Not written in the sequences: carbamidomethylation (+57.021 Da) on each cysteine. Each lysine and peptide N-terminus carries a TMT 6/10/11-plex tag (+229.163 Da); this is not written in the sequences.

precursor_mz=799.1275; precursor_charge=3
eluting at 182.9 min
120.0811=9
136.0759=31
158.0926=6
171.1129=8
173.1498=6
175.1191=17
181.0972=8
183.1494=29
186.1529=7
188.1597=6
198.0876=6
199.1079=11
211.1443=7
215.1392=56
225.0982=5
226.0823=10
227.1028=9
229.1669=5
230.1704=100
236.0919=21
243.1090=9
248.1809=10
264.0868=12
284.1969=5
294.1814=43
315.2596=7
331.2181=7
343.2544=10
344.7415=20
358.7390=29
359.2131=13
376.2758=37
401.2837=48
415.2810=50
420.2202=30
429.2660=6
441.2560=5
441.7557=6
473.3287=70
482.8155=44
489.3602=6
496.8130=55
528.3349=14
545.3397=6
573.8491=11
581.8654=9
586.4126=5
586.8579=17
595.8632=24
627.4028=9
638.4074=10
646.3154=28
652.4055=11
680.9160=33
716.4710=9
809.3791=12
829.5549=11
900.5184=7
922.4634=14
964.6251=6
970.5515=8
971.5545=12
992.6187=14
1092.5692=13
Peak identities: 175.1191 = y1 +R | 420.2202 = y4 +GTS | 646.3154 = y6 +PE | 809.3791 = y7 +Y | 922.4634 = y8 +L | 1092.5692 = y10 +GL | 359.2131 = b1 +E | 716.4710 = b2 +K | 358.7390 = b2²⁺ | 829.5549 = b3 +L | 415.2810 = b3²⁺ | 992.6187 = b4 +Y | 496.8130 = b4²⁺ | 545.3397 = b5²⁺ +P | 595.8632 = b6²⁺ +T | 652.4055 = b7²⁺ +I | 680.9160 = b8²⁺ +G | 158.0926 = y1-NH3 | 586.8579 = b6-H2O²⁺ | 331.2181 = a1 | 964.6251 = a4 | 284.1969 = int(IGL) | 136.0759 = Imm-Y | 230.1704 = tag ion
Likeliest peptide: EKLYPTIGLLYPEGTSR - secure
Mods: only the fixed ones | Theoretical neutral mass: 2394.3564 Da | Precursor mass error: +1.8 ppm | Intensity explained: 47% | Bond coverage: 13 of 16 | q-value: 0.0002 | Neutral mass: 2394.361 Da | Stretches of unproven order: P12-E13, G14-S16

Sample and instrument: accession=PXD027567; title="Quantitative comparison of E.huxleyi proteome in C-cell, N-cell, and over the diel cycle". Sample organism: Emiliania huxleyi. The digest was prepared with trypsin. The instrument was Q Exactive HF, and the fragmentation method was HCD.